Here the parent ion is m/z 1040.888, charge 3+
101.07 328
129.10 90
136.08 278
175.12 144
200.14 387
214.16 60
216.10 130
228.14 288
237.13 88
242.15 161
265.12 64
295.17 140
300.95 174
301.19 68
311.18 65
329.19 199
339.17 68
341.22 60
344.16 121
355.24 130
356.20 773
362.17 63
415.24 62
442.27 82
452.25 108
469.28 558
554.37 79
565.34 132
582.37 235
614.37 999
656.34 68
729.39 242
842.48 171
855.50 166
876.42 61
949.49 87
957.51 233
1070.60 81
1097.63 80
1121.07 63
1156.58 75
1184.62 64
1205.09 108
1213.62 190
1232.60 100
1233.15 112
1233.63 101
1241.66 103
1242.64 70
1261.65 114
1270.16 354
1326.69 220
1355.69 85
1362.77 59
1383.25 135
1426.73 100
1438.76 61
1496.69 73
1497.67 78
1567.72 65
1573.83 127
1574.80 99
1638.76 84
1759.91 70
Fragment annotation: [(175.12, "y1"), (614.37, "y5"), (729.39, "y6"), (842.48, "y7"), (957.51, "y8"), (1070.60, "y9"), (1184.62, "y10"), (1241.66, "y11"), (1355.69, "y12"), (1426.73, "y13"), (1573.83, "y14"), (1759.91, "y16"), (1121.07, "y20²⁺"), (1156.58, "y21²⁺"), (1213.62, "y22²⁺"), (1270.16, "y23²⁺"), (1326.69, "y24²⁺"), (1383.25, "y25²⁺"), (228.14, "b2"), (356.20, "b3"), (469.28, "b4"), (582.37, "b5"), (1205.09, "y22-NH3²⁺"), (1261.65, "y23-NH3²⁺"), (1438.76, "y26-NH3²⁺"), (339.17, "b3-NH3"), (452.25, "b4-NH3"), (565.34, "b5-NH3"), (200.14, "a2"), (554.37, "a5"), (214.16, "LQ-CO internal"), (242.15, "LQ internal"), (341.22, "ILN internal"), (355.24, "LQL internal"), (101.07, "immonium Q")]
Best hit: NLQLILNAMNVHSVFANGNLDIDPTQIR
Match probability: 90%
Molecular formula: C136H222N40O42S | Theoretical neutral mass: 3119.6186 Da | Explained intensity: 71% | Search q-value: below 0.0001 | Order not fixed by the main ion series: N1-L2, M9-H12, S13-V14, P24-I27

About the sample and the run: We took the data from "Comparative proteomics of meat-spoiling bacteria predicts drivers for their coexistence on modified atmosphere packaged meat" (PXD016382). Sample conditions: material: bacterial cells; medium: meat simulation medium; time: exponential growth phase. Cleavage enzyme: trypsin. For these measurements the instrument was Q Exactive HF-X and fragmentation was done by HCD.